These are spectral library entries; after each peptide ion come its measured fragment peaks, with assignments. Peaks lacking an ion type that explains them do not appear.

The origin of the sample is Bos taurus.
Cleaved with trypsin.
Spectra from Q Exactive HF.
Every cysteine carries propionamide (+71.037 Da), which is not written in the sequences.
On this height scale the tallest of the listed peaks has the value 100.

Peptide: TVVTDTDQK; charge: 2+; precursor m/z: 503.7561
'806.386': 26 = y7
'788.385': 2 = y7-H2O
'707.320': 14 = y6
'606.271': 6 = y5
'491.243': 6 = y4
'390.199': 3 = y3
'300.192': 2 = b3
'275.171': 10 = y2
'258.144': 7 = y2-NH3
'257.161': 5 = y2-H2O
'217.081': 3 = TD internal
'201.123': 49 = b2
'199.071': 2 = TD-H2O internal
'183.113': 4 = b2-H2O
'173.128': 100 = a2
'147.113': 6 = y1
'130.087': 2 = y1-NH3
'129.102': 8 = y1-H2O
'101.071': 8 = immonium Q
'84.081': 4 = immonium K-NH3
'84.045': 2 = immonium Q-NH3
'74.060': 2 = a1
'72.081': 19 = immonium V
How sure: firm